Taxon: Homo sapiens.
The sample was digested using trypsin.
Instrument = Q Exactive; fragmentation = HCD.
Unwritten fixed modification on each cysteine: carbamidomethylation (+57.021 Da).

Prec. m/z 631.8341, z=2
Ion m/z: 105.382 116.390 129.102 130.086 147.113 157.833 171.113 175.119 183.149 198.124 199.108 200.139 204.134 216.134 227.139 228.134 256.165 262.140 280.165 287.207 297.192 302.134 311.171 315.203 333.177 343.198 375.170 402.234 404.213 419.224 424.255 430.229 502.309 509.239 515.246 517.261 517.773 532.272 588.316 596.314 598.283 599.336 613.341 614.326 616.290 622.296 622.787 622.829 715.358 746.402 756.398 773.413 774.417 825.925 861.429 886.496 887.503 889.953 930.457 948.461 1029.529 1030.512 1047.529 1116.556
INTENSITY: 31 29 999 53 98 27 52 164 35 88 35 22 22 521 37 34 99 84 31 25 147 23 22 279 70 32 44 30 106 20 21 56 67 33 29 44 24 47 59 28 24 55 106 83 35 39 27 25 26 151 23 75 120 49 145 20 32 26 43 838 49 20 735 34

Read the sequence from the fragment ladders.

Precursor m/z = 631.8341, charge = 2+, neutral mass = 1261.654 Da.

The y series goes from the C-terminus, and its starting value is water plus a proton (19.018):
y1 147.113: +128.095 = K
y2 262.140: +115.027 = possibly D
y3 333.177: +71.037 = A
y4 404.213: +71.036 = A
y5 532.272: +128.059 = Q
y7 746.402: +214.130 = a gap that fits L/I + T (order open)
y8 861.429: +115.027 = D
y9 948.461: +87.032 = S
y10 1047.529: +99.068 = V
From: last y ion; to: whole peptide (MH+); difference: 215.13 = a gap that fits K + S (order open)

The b series is read from the N-terminus and starts from a proton (1.007):
b2 216.134: +215.127 = a gap that fits K + S (order open)
b3 315.203: +99.069 = V
b4 402.234: +87.031 = S
b5 517.261: +115.027 = D
b(n) 1116.556: +599.295 = unidentified residues
The whole peptide (MH+ - H2O) lies 128.09 above the last b ion, matching K

Putting the steps together: <gap 215.127>VSD<gap 214.130>QAA<gap 115.027>K. This is not a full sequence.

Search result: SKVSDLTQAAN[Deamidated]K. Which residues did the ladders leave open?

215.127: SK, 215.127 by calculation
214.130: LT, 214.132 by calculation
115.027: N[Deamidated], 115.027 by calculation
The whole peptide comes to 1261.651 Da, against 1261.654 measured.

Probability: 0.99
What each peak is:
147.11 y1
262.14 y2
333.18 y3
404.21 y4
532.27 y5
746.40 y7
861.43 y8
948.46 y9
1047.53 y10
588.32 y11²⁺
216.13 b2
315.20 b3
402.23 b4
517.26 b5
430.23 b8²⁺
1116.56 b11
129.10 y1-H2O
130.09 y1-NH3
515.25 y5-NH3
616.29 y6-NH3
930.46 y9-H2O
1029.53 y10-H2O
1030.51 y10-NH3
198.12 b2-H2O
199.11 b2-NH3
297.19 b3-H2O
287.21 a3
622.83 p-H2O²⁺
302.13 VSD internal
343.20 LTQ internal